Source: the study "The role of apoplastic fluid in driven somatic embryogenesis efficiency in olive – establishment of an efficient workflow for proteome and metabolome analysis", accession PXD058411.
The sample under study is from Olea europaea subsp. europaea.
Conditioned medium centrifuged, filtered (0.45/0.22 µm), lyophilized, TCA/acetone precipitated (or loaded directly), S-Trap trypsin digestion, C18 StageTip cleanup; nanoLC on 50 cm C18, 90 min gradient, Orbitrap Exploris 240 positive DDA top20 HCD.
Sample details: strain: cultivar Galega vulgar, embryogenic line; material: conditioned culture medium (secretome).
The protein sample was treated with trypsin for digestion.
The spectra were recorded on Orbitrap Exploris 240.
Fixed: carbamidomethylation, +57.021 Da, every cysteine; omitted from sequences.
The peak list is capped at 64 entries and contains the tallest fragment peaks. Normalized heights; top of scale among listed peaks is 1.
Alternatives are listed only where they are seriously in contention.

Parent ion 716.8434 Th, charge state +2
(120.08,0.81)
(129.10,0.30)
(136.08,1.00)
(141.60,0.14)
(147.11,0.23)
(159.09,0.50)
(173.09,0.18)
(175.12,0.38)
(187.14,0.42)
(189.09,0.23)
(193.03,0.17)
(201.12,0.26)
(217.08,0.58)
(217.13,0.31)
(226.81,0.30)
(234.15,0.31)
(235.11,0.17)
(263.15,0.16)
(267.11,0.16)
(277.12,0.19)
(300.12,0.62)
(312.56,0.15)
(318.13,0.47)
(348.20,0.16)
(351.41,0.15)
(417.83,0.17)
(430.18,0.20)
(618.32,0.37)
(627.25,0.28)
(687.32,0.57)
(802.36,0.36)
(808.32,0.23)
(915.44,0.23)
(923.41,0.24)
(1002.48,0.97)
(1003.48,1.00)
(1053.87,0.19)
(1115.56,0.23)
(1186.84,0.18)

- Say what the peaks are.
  [(120.08, "Imm-F"), (136.08, "Imm-Y"), (175.12, "y(1)+"), (189.09, "a(2)+"), (201.12, "int. IS"), (217.08, "b(2)+"), (235.11, "int. YA"), (300.12, "b(3)-H2O+"), (318.13, "b(3)+"), (687.32, "y(5)+"), (802.36, "y(6)+"), (915.44, "y(7)+"), (1002.48, "y(8)+"), (1003.48, "y(8)+ isotope"), (1115.56, "y(9)+")]

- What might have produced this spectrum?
  TDTISLDYAMFR
Probability correct: 99%

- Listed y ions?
  y1, y5, y6, y7, y8 and y9.

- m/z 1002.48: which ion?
  That's y(8)+ at m/z 1002.48, in other words the last 8 residues (SLDYAMFR), charge 1+.

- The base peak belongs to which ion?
  Ion: Imm-Y. m/z: 136.08. Corresponds to the immonium ion of tyrosine.